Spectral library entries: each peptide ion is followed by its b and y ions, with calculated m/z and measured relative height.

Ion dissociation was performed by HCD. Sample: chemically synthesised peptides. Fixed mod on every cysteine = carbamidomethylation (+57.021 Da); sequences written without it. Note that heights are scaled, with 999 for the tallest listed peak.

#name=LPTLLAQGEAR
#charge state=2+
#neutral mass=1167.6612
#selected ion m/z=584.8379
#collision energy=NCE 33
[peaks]
631.316(999) y6 / 528.296(878) y10 2+ / 744.400(747) y7 / 211.144(573) b2 / 312.192(523) b3 / 958.532(484) y9 / 175.119(396) y1 / 857.484(378) y8 / 560.279(373) y5 / 425.276(338) b4 /
432.220(256) y4 / 246.156(218) y2 / 1055.584(133) y10 / 538.360(46) b5

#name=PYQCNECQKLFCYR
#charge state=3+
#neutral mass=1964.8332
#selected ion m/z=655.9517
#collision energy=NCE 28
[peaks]
853.366(999) y12 2+ / 934.897(920) y13 2+ / 789.337(744) y11 2+ / 645.281(620) y4 / 758.365(536) y5 / 261.123(446) b2 / 498.213(213) y3 / 389.182(201) b3 / 886.460(189) y6 / 709.321(177) y10 2+ /
587.778(142) y8 2+ / 792.298(101) b6 / 652.300(98) y9 2+ / 661.287(90) b10 2+ / 175.119(80) y1 / 1014.519(79) y7 / 443.734(72) y6 2+ / 338.182(57) y2 / 549.213(54) b4 / 1174.550(54) y8 /
1080.387(48) b8 / 663.255(42) b5 / 1417.635(35) y10 / 1303.592(29) y9 / 952.329(28) b7 / 1208.482(25) b9 / 507.763(22) y7 2+ / 379.686(21) y5 2+ / 734.821(19) b11 2+ / 1577.666(18) y11 /
604.745(10) b9 2+ / 814.836(8) b12 2+

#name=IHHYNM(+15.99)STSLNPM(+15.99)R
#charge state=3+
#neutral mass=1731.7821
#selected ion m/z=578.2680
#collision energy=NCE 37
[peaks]
419.207(999) y3 / 251.150(927) b2 / 333.161(892) b5 2+ / 388.209(772) b3 / 533.250(718) y4 / 733.366(660) y6 / 406.679(577) b6 2+ / 665.315(453) b5 / 175.119(422) y1 / 646.334(344) y5 /
551.273(240) b4 / 210.107(231) y3 2+ / 834.414(203) y7 / 812.351(151) b6 / 921.446(129) y8 / 450.195(122) b7 2+ / 899.383(106) b7 / 1200.547(66) b10